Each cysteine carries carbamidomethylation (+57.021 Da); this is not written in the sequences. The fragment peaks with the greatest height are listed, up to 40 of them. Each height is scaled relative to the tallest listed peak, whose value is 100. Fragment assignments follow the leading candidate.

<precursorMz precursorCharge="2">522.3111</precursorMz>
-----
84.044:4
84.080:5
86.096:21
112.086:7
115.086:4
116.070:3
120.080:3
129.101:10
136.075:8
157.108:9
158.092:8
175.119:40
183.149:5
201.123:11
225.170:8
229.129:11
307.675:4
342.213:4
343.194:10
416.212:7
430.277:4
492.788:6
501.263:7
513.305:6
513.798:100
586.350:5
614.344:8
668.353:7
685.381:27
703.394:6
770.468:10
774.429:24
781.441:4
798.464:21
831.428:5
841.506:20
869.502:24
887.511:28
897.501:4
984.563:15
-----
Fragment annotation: 175.12 [y1 +R] | 430.28 [y4 +ALA] | 703.39 [y6 +CI] | 774.43 [y7 +A] | 887.51 [y8 +L] | 501.26 [b4] | 614.34 [b5 +I] | 307.68 [b5^2] | 685.38 [b6 +A] | 343.19 [b6^2] | 798.46 [b7 +L] | 869.50 [b8 +A] | 157.11 [y1-18] | 158.09 [y1-17] | 229.13 [y2-17] | 342.21 [y3-17] | 668.35 [b6-17] | 781.44 [b7-17] | 586.35 [a5] | 770.47 [a7] | 841.51 [a8] | 513.31 [parent-18^2] | 513.80 [parent-17^2] | 86.10 [imm. L/I] | 112.09 [imm. R-17]
Leading candidate: RLACIALAR
Confidence: almost certain
Molecular formula: C44H82N16O11S; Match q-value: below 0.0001; Observed mass: 1042.608 Da; Residues the ladder does not order: none

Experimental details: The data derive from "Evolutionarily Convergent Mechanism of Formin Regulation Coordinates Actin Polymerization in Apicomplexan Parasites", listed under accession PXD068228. Sample from Toxoplasma gondii ME49. Proteolysis: trypsin. The experiment used Orbitrap Eclipse as its mass spectrometer.